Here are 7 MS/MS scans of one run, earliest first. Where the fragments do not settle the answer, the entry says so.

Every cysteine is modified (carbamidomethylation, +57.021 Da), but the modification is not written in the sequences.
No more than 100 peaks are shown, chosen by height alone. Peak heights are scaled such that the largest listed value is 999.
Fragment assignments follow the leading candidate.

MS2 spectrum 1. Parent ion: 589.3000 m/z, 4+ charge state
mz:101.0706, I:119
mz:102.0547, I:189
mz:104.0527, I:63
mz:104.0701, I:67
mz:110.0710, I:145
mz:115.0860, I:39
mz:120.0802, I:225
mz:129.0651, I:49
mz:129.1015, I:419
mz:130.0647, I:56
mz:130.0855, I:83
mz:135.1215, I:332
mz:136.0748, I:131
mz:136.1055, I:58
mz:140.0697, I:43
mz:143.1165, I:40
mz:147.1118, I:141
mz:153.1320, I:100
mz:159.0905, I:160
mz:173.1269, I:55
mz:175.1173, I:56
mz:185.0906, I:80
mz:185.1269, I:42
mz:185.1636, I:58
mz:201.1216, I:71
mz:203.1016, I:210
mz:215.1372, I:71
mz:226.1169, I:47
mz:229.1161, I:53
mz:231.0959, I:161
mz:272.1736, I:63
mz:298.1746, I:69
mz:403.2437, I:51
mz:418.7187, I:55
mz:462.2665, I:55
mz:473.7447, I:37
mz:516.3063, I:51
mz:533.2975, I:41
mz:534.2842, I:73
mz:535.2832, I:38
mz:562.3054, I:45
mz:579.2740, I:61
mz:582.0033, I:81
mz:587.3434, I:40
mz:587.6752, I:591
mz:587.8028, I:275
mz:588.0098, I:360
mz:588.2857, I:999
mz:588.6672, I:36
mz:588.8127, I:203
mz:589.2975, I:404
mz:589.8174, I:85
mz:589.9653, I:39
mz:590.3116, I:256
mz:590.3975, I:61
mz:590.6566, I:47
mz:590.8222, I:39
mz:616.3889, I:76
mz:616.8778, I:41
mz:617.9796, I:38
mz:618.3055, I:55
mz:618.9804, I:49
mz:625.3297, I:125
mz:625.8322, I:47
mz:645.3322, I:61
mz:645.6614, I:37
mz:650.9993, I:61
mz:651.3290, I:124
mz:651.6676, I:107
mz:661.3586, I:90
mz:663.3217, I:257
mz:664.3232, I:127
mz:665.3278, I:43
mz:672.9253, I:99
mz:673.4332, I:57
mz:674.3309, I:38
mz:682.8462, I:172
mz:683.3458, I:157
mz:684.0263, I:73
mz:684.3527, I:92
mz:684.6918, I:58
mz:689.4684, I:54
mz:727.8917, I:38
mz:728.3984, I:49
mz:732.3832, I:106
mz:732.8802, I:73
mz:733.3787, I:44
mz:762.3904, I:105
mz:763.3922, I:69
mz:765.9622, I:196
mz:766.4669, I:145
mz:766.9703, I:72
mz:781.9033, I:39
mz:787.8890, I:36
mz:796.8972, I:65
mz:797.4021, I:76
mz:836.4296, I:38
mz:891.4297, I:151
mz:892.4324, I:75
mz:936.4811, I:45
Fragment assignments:
147.1118  y1 +K
533.2975  y5
661.3586  y7 +GA
936.4811  y9 +FQ
625.3297  y12(2+) +GQK
682.8462  y13(2+) +D
732.3832  y14(2+) +V
796.8972  y15(2+) +E
651.3290  y18(3+) +MEV
403.2437  b3 +RFV
534.2842  b4 +M
663.3217  b5 +E
762.3904  b6 +V
891.4297  b7 +E
129.1015  y1-H2O
130.0855  y1-NH3
674.3309  y13-NH3(2+)
787.8890  y15-H2O(2+)
589.2975  precursor(4+)
101.0706  Imm-Q
102.0547  Imm-E
104.0527  Imm-M
120.0802  Imm-F
535.2832  b4 isotope
625.8322  y12(2+) isotope
651.6676  y18(3+) isotope
664.3232  b5 isotope
665.3278  b5 2nd isotope
683.3458  y13(2+) isotope
732.8802  y14(2+) isotope
733.3787  y14(2+) 2nd isotope
763.3922  b6 isotope
797.4021  y15(2+) isotope
892.4324  b7 isotope
Proposed sequence: RFVMEVEVDGQKFQGAGSNKK
Reliability: 0.99
Alternatives: none in contention

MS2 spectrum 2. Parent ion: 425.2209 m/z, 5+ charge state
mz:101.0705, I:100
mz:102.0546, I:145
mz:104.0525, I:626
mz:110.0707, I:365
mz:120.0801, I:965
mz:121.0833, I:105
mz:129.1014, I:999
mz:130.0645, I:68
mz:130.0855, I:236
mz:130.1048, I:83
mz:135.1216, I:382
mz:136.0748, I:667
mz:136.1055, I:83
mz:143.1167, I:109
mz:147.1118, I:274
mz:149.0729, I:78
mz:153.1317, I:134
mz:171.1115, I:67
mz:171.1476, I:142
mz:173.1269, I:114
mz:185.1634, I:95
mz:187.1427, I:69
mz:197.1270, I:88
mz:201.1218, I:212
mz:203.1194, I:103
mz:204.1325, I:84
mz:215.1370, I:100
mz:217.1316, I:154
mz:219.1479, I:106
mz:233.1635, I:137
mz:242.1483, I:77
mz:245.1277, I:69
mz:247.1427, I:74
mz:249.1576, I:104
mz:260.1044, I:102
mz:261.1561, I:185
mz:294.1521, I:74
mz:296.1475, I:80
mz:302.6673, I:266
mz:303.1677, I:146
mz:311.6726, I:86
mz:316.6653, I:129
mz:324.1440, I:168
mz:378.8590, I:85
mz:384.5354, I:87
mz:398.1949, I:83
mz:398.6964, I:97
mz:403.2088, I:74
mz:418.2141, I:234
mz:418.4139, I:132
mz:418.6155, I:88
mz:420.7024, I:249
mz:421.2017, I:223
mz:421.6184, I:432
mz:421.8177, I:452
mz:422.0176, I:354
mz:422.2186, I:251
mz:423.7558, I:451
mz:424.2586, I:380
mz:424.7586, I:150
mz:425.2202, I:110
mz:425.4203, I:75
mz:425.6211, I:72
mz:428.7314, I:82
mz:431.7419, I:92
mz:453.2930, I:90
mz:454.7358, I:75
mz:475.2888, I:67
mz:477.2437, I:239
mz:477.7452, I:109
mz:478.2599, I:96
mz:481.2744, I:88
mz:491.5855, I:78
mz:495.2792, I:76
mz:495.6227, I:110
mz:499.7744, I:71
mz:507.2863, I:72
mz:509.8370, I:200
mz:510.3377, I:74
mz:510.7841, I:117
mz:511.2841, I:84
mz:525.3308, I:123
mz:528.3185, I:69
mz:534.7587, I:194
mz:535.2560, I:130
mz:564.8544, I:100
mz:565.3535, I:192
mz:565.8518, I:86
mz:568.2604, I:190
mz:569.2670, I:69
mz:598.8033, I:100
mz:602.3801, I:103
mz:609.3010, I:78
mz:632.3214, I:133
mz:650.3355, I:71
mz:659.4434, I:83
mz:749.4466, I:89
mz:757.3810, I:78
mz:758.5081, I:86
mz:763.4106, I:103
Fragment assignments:
147.1118  y1 +K
204.1325  y2 +G
261.1561  y3 +G
420.7024  y7(2+)
477.2437  y8(2+) +I
534.7587  y9(2+) +D
598.8033  y10(2+) +K
491.5855  y12(3+) +YL
650.3355  b5
129.1014  y1-H2O
130.0855  y1-NH3
632.3214  b5-H2O
316.6653  b5-H2O(2+)
398.1949  b6-H2O(2+)
454.7358  b7-H2O(2+)
102.0546  a1
215.1370  a2
421.6184  precursor-H2O(5+)
421.8177  precursor-NH3(5+)
425.2202  precursor(5+)
104.0525  Imm-M
110.0707  Imm-H
136.0748  Imm-Y
130.1048  y1-H2O isotope
421.2017  y7(2+) isotope
422.0176  precursor-NH3(5+) isotope
422.2186  precursor-NH3(5+) 2nd isotope
425.4203  precursor(5+) isotope
425.6211  precursor(5+) 2nd isotope
477.7452  y8(2+) isotope
535.2560  y9(2+) isotope
Proposed sequence: ELRNHYLKDIERMYGGK
Reliability: 0.99
Alternatives: none in contention

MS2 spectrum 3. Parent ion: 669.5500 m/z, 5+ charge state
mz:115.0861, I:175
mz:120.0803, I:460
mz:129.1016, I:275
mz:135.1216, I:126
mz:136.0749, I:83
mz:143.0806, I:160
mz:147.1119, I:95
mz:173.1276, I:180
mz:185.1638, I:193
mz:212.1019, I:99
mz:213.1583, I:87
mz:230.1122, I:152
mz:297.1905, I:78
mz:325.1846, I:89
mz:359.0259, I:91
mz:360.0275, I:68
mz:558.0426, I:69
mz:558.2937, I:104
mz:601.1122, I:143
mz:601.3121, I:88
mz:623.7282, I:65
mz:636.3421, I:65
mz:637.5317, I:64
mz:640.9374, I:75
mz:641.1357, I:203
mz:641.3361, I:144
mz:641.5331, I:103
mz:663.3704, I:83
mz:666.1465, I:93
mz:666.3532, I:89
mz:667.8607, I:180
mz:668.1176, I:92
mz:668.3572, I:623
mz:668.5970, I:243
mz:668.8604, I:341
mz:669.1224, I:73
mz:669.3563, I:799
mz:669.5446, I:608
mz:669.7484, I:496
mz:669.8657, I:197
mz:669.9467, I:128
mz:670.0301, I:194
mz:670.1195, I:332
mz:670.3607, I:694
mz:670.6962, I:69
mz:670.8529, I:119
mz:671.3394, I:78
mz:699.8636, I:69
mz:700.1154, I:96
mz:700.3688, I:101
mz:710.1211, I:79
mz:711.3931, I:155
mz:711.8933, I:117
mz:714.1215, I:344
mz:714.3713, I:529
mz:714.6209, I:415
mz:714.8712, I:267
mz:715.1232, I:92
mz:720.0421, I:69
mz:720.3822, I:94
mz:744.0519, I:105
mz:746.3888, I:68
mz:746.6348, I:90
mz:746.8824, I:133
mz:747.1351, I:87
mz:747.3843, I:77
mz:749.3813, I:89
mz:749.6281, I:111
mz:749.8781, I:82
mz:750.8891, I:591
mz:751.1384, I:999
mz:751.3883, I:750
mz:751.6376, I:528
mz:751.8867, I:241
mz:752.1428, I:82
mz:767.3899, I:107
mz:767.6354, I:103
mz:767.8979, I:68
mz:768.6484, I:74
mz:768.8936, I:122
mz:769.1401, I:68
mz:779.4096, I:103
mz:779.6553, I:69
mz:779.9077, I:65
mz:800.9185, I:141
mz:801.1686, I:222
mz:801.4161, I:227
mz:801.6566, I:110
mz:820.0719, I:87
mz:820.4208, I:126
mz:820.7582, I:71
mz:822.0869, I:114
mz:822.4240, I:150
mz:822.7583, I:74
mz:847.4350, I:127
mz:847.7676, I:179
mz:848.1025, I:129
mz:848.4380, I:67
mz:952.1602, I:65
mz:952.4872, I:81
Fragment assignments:
147.1119  y1 +K
847.4350  y21(3+)
640.9374  y28(5+)
143.0806  b2 +AA
230.1122  b3 +S
129.1016  y1-H2O
699.8636  y11-NH3(2+)
212.1019  b3-H2O
325.1846  b4-H2O
115.0861  a2
120.0803  Imm-F
641.1357  y28(5+) isotope
641.3361  y28(5+) 2nd isotope
641.5331  y28(5+) 3rd isotope
700.3688  y11-NH3(2+) isotope
847.7676  y21(3+) isotope
848.1025  y21(3+) 2nd isotope
848.4380  y21(3+) 3rd isotope
Proposed sequence: AASIFGGAKPVDTAAREREVEERLQKEQEK selected as M+1
Reliability: 0.60
Alternatives: none in contention

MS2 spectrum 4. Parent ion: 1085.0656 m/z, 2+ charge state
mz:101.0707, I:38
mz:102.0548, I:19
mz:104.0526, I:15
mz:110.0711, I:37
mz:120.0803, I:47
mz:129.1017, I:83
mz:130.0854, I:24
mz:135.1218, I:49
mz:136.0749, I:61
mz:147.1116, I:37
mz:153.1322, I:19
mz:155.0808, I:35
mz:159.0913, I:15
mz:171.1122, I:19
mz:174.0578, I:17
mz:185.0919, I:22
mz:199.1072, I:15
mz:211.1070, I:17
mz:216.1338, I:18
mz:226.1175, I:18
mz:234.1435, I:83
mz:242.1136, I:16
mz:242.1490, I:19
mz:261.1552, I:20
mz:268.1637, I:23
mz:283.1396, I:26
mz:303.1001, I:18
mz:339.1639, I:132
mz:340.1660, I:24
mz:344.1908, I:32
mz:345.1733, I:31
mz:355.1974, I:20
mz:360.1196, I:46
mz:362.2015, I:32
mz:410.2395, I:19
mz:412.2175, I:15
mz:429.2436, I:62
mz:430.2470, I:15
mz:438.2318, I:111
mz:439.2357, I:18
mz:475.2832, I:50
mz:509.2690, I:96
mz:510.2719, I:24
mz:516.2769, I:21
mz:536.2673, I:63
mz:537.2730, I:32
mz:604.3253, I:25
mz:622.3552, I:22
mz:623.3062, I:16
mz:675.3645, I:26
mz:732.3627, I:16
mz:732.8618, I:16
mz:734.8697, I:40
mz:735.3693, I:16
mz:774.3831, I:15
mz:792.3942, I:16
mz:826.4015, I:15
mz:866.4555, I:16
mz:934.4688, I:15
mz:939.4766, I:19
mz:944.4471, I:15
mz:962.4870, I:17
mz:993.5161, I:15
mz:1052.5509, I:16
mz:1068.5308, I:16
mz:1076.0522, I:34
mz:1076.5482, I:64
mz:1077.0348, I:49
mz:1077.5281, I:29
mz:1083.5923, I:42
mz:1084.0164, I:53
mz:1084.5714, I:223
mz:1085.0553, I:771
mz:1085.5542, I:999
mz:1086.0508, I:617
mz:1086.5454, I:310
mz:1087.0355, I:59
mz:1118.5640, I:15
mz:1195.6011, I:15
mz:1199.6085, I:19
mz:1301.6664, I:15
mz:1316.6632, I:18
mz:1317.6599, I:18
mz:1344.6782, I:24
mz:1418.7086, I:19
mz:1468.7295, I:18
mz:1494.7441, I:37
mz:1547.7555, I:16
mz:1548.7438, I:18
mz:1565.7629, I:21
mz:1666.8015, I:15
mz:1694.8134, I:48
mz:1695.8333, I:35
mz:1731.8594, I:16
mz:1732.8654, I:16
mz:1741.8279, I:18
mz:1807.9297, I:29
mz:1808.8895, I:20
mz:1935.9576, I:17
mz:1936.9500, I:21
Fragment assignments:
147.1116  y1 +K
234.1435  y2 +S
362.2015  y3 +Q
475.2832  y4 +L
604.3253  y5 +E
675.3645  y6 +A
962.4870  y9 +SAE
1118.5640  y10 +R
1418.7086  y13 +TAQ
1547.7555  y14 +E
774.3831  y14(2+)
1731.8594  y16 +AL
866.4555  y16(2+)
211.1070  b2 +(pyro)-QV
339.1639  b3 +Q
438.2318  b4 +V
509.2690  b5 +A
622.3552  b6 +L
1494.7441  b14
1565.7629  b15 +A
1694.8134  b16 +E
1807.9297  b17 +L
1935.9576  b18 +Q
129.1017  y1-H2O
130.0854  y1-NH3
216.1338  y2-H2O
344.1908  y3-H2O
345.1733  y3-NH3
944.4471  y9-H2O
1548.7438  b15-NH3
410.2395  a4
1076.0522  precursor-H2O(2+)
1076.5482  precursor-NH3(2+)
1085.0553  precursor(2+)
171.1122  VA internal
242.1490  LQ internal
101.0707  Imm-Q
102.0548  Imm-E
340.1660  b3 isotope
439.2357  b4 isotope
510.2719  b5 isotope
1085.5542  precursor(2+) isotope
1086.0508  precursor(2+) 2nd isotope
1086.5454  precursor(2+) 3rd isotope
1732.8654  y16 isotope
1936.9500  b18 isotope
Proposed sequence: (pyro)-QVQVALETAQRSAEAELQSK
Reliability: 0.99
Alternatives: none in contention

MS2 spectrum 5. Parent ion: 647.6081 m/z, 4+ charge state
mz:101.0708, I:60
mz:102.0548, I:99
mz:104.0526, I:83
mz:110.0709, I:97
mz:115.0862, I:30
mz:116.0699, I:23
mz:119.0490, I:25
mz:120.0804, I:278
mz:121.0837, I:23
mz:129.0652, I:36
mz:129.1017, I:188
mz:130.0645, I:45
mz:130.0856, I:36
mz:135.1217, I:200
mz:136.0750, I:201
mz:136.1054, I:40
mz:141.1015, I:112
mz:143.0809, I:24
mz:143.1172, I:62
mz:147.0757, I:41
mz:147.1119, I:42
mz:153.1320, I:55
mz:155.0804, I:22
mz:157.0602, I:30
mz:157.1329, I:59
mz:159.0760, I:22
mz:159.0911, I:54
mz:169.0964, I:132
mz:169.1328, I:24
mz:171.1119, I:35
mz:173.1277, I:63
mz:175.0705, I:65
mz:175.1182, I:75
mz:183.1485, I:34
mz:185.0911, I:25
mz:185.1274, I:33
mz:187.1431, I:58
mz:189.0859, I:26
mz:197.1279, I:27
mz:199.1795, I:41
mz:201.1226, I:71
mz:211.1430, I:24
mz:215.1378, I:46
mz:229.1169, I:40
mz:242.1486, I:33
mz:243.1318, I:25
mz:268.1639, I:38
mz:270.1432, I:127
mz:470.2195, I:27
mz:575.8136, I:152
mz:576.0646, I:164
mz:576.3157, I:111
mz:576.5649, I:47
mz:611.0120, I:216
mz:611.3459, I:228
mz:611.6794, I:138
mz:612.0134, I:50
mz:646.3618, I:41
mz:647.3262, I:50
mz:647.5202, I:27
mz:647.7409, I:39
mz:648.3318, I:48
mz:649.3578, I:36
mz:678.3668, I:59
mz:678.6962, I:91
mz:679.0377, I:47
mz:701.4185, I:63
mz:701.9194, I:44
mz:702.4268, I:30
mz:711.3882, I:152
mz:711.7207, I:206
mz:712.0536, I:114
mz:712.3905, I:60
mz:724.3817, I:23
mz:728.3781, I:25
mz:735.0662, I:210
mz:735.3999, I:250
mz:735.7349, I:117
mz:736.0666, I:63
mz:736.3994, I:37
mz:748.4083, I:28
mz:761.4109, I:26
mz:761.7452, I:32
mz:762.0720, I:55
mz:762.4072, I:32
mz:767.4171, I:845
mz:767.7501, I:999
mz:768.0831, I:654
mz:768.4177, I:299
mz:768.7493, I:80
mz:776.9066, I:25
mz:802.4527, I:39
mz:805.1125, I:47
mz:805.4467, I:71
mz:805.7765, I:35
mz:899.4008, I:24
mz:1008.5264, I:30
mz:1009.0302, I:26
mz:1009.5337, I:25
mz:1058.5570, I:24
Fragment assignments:
175.1182  y1 +R
748.4083  y6
701.4185  y12(2+)
802.4527  y14(2+) +SD
611.0120  y16(3+) +AR
649.3578  y17(3+) +D
678.3668  y18(3+) +S
711.3882  y19(3+) +V
735.0662  y20(3+) +A
575.8136  y21(4+) +P
175.0705  b2 +SS
1008.5264  y18-NH3(2+)
157.0602  b2-H2O
270.1432  b3-H2O
776.9066  b16-H2O(2+)
147.0757  a2
141.1015  PA-CO internal
143.1172  AV-CO internal
157.1329  AI-CO internal
159.0760  SA internal
169.0964  PA internal
171.1119  AV internal
173.1277  SL-CO internal
183.1485  LP-CO internal
185.1274  AI internal
201.1226  SL internal
211.1430  LP internal
229.1169  DL internal
242.1486  QL internal
268.1639  PAV internal
101.0708  Imm-Q
120.0804  Imm-F
121.0837  Imm-F isotope
576.0646  y21(4+) isotope
576.3157  y21(4+) 2nd isotope
576.5649  y21(4+) 3rd isotope
611.3459  y16(3+) isotope
611.6794  y16(3+) 2nd isotope
612.0134  y16(3+) 3rd isotope
678.6962  y18(3+) isotope
701.9194  y12(2+) isotope
702.4268  y12(2+) 2nd isotope
711.7207  y19(3+) isotope
712.0536  y19(3+) 2nd isotope
712.3905  y19(3+) 3rd isotope
735.3999  y20(3+) isotope
735.7349  y20(3+) 2nd isotope
736.0666  y20(3+) 3rd isotope
1009.0302  y18-NH3(2+) isotope
1009.5337  y18-NH3(2+) 2nd isotope
Proposed sequence: SSLPAVSDARSDLLSAIRQGFQLR
Reliability: 0.90
Alternatives: none in contention

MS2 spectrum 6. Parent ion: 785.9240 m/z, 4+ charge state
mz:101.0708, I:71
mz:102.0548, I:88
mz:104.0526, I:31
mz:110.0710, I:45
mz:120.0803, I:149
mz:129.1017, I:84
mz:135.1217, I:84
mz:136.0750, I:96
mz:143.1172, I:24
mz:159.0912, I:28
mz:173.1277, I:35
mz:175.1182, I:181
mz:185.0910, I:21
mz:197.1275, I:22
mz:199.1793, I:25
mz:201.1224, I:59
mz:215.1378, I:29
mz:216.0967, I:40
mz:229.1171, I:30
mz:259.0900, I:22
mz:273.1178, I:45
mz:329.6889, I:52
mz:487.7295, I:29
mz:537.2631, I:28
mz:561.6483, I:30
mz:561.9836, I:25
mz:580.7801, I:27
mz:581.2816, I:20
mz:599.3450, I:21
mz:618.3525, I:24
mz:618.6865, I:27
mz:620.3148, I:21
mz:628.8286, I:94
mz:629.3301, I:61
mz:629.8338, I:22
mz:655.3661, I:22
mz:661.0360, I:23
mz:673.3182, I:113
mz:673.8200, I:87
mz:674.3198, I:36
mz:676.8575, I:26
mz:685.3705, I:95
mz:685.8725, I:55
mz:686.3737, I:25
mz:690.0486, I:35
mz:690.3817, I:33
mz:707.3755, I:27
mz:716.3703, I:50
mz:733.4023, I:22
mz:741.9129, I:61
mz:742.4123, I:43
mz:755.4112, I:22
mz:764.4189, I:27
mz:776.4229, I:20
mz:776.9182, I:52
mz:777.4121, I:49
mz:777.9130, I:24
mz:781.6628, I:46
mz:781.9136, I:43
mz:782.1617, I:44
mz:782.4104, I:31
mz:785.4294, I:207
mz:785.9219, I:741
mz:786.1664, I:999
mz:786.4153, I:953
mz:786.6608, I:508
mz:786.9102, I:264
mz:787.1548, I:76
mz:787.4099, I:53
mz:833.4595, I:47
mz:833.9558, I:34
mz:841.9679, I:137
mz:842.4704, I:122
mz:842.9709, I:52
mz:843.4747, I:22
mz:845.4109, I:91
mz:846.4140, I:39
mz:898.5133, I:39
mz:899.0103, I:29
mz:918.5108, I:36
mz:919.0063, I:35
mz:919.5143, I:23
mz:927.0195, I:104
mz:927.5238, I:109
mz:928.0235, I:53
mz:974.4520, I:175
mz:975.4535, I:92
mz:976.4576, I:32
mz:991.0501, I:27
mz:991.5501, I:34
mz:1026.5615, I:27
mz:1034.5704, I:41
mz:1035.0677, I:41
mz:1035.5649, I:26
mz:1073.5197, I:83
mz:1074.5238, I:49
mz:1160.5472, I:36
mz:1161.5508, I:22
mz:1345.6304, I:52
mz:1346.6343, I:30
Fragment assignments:
175.1182  y1 +R
329.6889  y5(2+)
628.8286  y11(2+)
685.3705  y12(2+) +L
741.9129  y13(2+) +L
841.9679  y15(2+) +LS
561.6483  y15(3+)
898.5133  y16(2+) +L
599.3450  y16(3+)
927.0195  y17(2+) +G
618.3525  y17(3+)
991.0501  y18(2+) +Q
661.0360  y18(3+)
1034.5704  y19(2+) +S
690.0486  y19(3+)
185.0910  b2 +(ac)-AA
716.3703  b6
845.4109  b7 +E
974.4520  b8 +E
487.7295  b8(2+)
1073.5197  b9 +V
537.2631  b9(2+)
1160.5472  b10 +S
580.7801  b10(2+)
1345.6304  b12 +QG
673.3182  b12(2+)
620.3148  y11-NH3(2+)
676.8575  y12-NH3(2+)
733.4023  y13-NH3(2+)
776.4229  y14-H2O(2+)
776.9182  y14-NH3(2+)
833.4595  y15-NH3(2+)
918.5108  y17-NH3(2+)
781.6628  precursor-NH3(4+)
173.1277  LS-CO internal
201.1224  LS internal
216.0967  SQ internal
229.1171  DI internal
259.0900  EE internal
273.1178  SQG internal
101.0708  Imm-Q
102.0548  Imm-E
120.0803  Imm-F
561.9836  y15(3+) isotope
581.2816  b10(2+) isotope
618.6865  y17(3+) isotope
629.3301  y11(2+) isotope
629.8338  y11(2+) 2nd isotope
673.8200  b12(2+) isotope
674.3198  b12(2+) 2nd isotope
685.8725  y12(2+) isotope
686.3737  y12(2+) 2nd isotope
690.3817  y19(3+) isotope
742.4123  y13(2+) isotope
781.9136  precursor-NH3(4+) isotope
782.1617  precursor-NH3(4+) 2nd isotope
782.4104  precursor-NH3(4+) 3rd isotope
833.9558  y15-NH3(2+) isotope
842.4704  y15(2+) isotope
842.9709  y15(2+) 2nd isotope
843.4747  y15(2+) 3rd isotope
846.4140  b7 isotope
899.0103  y16(2+) isotope
919.0063  y17-NH3(2+) isotope
919.5143  y17-NH3(2+) 2nd isotope
927.5238  y17(2+) isotope
928.0235  y17(2+) 2nd isotope
975.4535  b8 isotope
976.4576  b8 2nd isotope
991.5501  y18(2+) isotope
1035.0677  y19(2+) isotope
1035.5649  y19(2+) 2nd isotope
1074.5238  b9 isotope
1161.5508  b10 isotope
1346.6343  b12 isotope
Proposed sequence: (ac)-AAFRDIEEVSQGLLSLLGANRAEAQQRR
Reliability: 0.90
Alternatives: none in contention

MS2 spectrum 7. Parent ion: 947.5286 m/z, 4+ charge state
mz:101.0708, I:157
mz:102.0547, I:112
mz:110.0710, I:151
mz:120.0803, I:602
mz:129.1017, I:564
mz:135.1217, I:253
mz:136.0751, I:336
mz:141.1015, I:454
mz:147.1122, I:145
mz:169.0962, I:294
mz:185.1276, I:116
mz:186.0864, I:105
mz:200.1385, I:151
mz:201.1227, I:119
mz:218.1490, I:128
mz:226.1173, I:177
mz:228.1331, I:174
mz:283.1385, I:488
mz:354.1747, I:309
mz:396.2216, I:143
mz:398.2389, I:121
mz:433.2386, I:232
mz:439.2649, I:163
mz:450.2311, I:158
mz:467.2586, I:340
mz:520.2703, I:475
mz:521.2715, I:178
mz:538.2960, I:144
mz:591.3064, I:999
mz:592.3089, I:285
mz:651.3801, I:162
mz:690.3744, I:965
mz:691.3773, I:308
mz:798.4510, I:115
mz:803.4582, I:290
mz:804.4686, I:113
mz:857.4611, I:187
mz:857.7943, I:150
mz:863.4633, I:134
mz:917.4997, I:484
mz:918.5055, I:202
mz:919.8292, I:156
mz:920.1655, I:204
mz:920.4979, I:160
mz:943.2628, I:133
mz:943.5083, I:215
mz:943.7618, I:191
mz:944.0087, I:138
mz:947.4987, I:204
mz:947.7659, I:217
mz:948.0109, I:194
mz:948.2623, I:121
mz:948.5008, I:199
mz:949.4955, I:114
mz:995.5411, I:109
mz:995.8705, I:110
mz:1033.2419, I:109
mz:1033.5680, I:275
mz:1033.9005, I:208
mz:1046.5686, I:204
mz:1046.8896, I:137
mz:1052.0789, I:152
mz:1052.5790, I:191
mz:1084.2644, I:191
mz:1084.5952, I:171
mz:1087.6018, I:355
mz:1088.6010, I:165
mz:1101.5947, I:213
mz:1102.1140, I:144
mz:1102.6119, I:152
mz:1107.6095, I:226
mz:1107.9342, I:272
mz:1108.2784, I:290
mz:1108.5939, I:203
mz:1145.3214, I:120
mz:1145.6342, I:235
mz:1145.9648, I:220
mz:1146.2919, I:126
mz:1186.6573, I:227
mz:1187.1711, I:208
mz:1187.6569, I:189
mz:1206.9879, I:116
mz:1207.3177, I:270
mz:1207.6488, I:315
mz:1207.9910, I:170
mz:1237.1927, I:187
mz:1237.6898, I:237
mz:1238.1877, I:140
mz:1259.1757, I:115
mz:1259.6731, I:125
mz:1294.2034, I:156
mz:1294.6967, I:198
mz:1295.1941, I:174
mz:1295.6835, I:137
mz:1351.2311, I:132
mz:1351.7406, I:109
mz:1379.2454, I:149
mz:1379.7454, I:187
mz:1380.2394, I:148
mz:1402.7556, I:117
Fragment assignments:
147.1122  y1 +K
218.1490  y2 +A
433.2386  y5 +GGT
520.2703  y6 +S
591.3064  y7 +A
690.3744  y8 +V
803.4582  y9 +L
917.4997  y10 +N
1087.6018  y12 +GL
1052.0789  y21(2+)
1186.6573  y24(2+) +GLV
1237.1927  y25(2+) +T
1107.6095  y33(3+)
1206.9879  y36(3+) +GQL
169.0962  b2 +AP
226.1173  b3 +G
354.1747  b4 +Q
467.2586  b5 +L
538.2960  b6 +A
651.3801  b7 +L
798.4510  b8 +F
1294.2034  b25(2+)
1379.2454  b27(2+) +LG
919.8292  b27(3+)
995.5411  b29(3+) +LN
1033.2419  b30(3+) +L
129.1017  y1-H2O
200.1385  y2-H2O
201.1227  y2-NH3
450.2311  b5-NH3
141.1015  a2
439.2649  a5
943.2628  precursor-NH3(4+)
185.1276  LA internal
186.0864  GQ internal
228.1331  NL internal
283.1385  PGQ internal
396.2216  PGQL internal
398.2389  LGLN internal
101.0708  Imm-Q
102.0547  Imm-E
120.0803  Imm-F
521.2715  y6 isotope
592.3089  y7 isotope
691.3773  y8 isotope
804.4686  y9 isotope
918.5055  y10 isotope
920.1655  b27(3+) isotope
920.4979  b27(3+) 2nd isotope
943.5083  precursor-NH3(4+) isotope
943.7618  precursor-NH3(4+) 2nd isotope
944.0087  precursor-NH3(4+) 3rd isotope
995.8705  b29(3+) isotope
1033.5680  b30(3+) isotope
1033.9005  b30(3+) 2nd isotope
1052.5790  y21(2+) isotope
1088.6010  y12 isotope
1107.9342  y33(3+) isotope
1108.2784  y33(3+) 2nd isotope
1207.3177  y36(3+) isotope
1207.6488  y36(3+) 2nd isotope
1207.9910  y36(3+) 3rd isotope
1237.6898  y25(2+) isotope
1238.1877  y25(2+) 2nd isotope
1294.6967  b25(2+) isotope
1295.1941  b25(2+) 2nd isotope
1379.7454  b27(2+) isotope
1380.2394  b27(2+) 2nd isotope
Proposed sequence: APGQLALFSVSDKTGLVEFARNLTALGLNLVASGGTAK
Reliability: 0.99
Alternatives: none in contention

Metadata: Source species: Homo sapiens. Proteomic profiling of the brain-metastatic breast cancer cell line 231-BR, looking for biomarkers and therapeutic targets of brain metastasis. The runs appear to be fractions or samples (S1-S4) with replicate injections. Q-Exactive Plus LC-MS/MS proteomics of cell lysate; S1-S4 are fractions or sample sets, with 'Neg' and 'Pos' probably denoting set labels. Digested with trypsin. For these spectra the fragmentation method was HCD.